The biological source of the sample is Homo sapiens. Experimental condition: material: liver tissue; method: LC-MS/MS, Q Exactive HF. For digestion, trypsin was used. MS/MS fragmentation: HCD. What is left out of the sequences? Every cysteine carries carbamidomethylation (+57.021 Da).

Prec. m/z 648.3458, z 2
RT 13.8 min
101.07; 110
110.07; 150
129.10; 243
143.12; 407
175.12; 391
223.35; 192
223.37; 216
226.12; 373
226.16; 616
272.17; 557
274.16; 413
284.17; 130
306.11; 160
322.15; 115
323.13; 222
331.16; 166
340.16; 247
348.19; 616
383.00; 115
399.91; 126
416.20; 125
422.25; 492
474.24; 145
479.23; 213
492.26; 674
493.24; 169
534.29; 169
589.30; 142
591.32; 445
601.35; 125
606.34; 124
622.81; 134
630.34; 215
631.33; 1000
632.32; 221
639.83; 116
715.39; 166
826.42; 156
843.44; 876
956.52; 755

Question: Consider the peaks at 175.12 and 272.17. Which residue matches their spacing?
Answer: Observed 97.05, residue mass 97.05, matched to proline (P).

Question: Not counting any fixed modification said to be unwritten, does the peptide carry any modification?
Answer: None to report.

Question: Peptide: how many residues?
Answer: 11 residues in total.

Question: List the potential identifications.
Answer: NPQIQNSNKPR
How sure: 99%

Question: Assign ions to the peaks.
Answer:
101.07,Q immonium
175.12,y1
272.17,y2
322.15,b3-H2O
323.13,b3-NH3
340.16,b3
534.29,y9-NH3 2+
591.32,y10 2+
639.83,precursor-NH3 2+
715.39,y6
826.42,y7-NH3
843.44,y7
956.52,y8

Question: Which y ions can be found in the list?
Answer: y1, y2, y6, y7, y8 and y10.